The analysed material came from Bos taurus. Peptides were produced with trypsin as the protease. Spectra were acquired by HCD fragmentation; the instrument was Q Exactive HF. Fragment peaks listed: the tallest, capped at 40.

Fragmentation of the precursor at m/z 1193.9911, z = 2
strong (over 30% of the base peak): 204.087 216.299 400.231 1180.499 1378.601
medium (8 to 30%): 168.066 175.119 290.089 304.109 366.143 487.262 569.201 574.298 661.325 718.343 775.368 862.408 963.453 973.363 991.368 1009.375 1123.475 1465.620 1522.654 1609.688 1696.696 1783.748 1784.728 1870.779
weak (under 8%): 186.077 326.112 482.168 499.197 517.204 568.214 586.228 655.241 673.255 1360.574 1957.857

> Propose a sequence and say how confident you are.
- GGGGNSSSSSSGSPTGC[+57.0215]TSGGSSSPGAR (prob. 99%)

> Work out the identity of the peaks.
- 175.119: y1
- 400.231: y4
- 487.262: y5
- 574.298: y6
- 661.325: y7
- 718.343: y8
- 775.368: y9
- 862.408: y10
- 963.453: y11
- 1123.475: y12
- 1180.499: y13
- 1378.601: y15
- 1465.620: y16
- 1522.654: y17
- 1609.688: y18
- 1696.696: y19
- 1783.748: y20
- 1870.779: y21
- 517.204: b7
- 1009.375: b13
- 1360.574: y15-H2O
- 326.112: b5-NH3
- 499.197: b7-H2O
- 586.228: b8-H2O
- 673.255: b9-H2O
- 991.368: b13-H2O

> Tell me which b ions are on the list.
b7 and b13.